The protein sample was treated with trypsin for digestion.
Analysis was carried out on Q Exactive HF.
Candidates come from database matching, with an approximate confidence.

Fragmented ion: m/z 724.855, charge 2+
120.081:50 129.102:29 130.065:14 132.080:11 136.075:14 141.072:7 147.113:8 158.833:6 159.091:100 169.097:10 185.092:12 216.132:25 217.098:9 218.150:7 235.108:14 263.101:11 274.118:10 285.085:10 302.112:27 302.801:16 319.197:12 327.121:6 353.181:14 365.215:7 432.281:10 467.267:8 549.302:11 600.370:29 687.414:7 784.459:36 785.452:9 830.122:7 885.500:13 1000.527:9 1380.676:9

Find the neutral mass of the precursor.
1447.695 Da. Working: subtract the proton mass 1.00728 from the m/z, then multiply by 2.

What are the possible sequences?
FDWDTPSPALTAK (prob. 99%)

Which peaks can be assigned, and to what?
120.081 immonium F, 129.102 y(1)-H2O, 147.113 y(1), 159.091 immonium W, 169.097 internal-PA, 185.092 internal-PS, 218.150 y(2), 235.108 a(2), 263.101 b(2), 274.118 internal-DW-CO, 302.112 internal-DW, 319.197 y(3), 353.181 internal-PSPA, 432.281 y(4), 600.370 y(6), 687.414 y(7), 784.459 y(8), 885.500 y(9), 1000.527 y(10)

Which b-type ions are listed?
b2.

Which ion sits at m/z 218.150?
At m/z 218.150 the ion is y(2), which denotes the last 2 residues (AK), charge 1+.

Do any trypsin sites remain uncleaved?
No, none.